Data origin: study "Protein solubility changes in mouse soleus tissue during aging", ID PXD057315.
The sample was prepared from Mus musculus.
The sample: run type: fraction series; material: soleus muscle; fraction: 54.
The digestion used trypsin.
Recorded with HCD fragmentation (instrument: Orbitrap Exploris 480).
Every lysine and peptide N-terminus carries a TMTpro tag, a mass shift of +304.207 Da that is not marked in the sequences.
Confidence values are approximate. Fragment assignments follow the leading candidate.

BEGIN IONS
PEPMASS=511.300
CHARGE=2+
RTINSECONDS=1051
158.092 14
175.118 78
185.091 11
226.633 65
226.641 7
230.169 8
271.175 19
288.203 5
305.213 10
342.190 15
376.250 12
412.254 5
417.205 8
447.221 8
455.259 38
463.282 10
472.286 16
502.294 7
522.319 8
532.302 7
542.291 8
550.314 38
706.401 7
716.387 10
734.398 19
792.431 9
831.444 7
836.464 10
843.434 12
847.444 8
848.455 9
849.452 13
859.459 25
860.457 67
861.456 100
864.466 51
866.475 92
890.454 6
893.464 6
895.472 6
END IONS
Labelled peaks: 158.092 -> y1-NH3+, 175.118 -> y1+, 271.175 -> y2-NH3+, 288.203 -> y2+, 305.213 -> cleaved tag, 376.250 -> b1+, 455.259 -> y4-NH3+, 463.282 -> b2+, 472.286 -> y4+, 502.294 -> precursor-H2O++, 522.319 -> a3+, 532.302 -> b3-H2O+, 542.291 -> y5-NH3+, 550.314 -> b3+, 706.401 -> a5+, 716.387 -> b5-H2O+, 734.398 -> b5+
Interpretation: ASSPSLR (0.99)
Mods: only the fixed ones | Molecular formula: C37[13C]7H77N11[15N]2O14 | Bond coverage: 5 of 6 | From protein: LIM domain and actin-binding protein 1 (Lima1, Q9ERG0) | Residues the ladder does not order: P4-S5